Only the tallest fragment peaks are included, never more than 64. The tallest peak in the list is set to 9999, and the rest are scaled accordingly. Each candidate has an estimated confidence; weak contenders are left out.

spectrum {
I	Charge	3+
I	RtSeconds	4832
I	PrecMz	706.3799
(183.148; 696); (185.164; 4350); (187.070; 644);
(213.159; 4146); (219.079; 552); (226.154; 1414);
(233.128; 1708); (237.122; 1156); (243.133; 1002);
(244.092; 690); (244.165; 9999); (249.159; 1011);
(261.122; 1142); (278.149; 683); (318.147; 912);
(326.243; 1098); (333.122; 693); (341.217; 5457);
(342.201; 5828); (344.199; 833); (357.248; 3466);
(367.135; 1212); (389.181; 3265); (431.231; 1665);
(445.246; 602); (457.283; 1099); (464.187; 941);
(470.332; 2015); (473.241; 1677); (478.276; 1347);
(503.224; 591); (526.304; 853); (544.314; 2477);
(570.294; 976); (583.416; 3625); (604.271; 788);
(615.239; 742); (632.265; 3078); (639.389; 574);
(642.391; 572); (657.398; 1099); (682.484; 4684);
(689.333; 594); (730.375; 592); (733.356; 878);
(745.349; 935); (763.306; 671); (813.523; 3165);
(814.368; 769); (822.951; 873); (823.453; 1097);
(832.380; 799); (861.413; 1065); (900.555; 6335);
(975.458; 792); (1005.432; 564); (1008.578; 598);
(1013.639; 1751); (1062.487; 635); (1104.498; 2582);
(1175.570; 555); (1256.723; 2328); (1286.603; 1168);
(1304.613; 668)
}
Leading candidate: VLEMPYQGGELSMVILLPK (0.99)
Precursor mass error: -6.3 ppm | Matched intensity: 76%
Annotation: 185.164 (a2), 187.070 (int GE), 213.159 (b2), 219.079 (int SM), 226.154 (y2-18), 233.128 (int PY-28), 243.133 (int LE), 244.092 (int GGE), 244.165 (y2), 261.122 (int PY), 318.147 (int SMV), 326.243 (int VIL), 342.201 (b3), 344.199 (int MVI), 357.248 (y3), 389.181 (int PYQ), 431.231 (int LSMV), 445.246 (a4), 457.283 (int MVIL), 470.332 (y4), 473.241 (b4), 503.224 (int PYQGG), 570.294 (b5), 583.416 (y5), 632.265 (int PYQGGE), 682.484 (y6), 733.356 (b6), 813.523 (y7), 822.951 (y15^2), 823.453 (y15^2 13C), 861.413 (b7), 900.555 (y8), 975.458 (b9), 1013.639 (y9), 1104.498 (b10), 1256.723 (y12), 1286.603 (b12-18), 1304.613 (b12)

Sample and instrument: The sample originates from Mus musculus. The sample was digested using trypsin. Instrument: Orbitrap Fusion Lumos, HCD.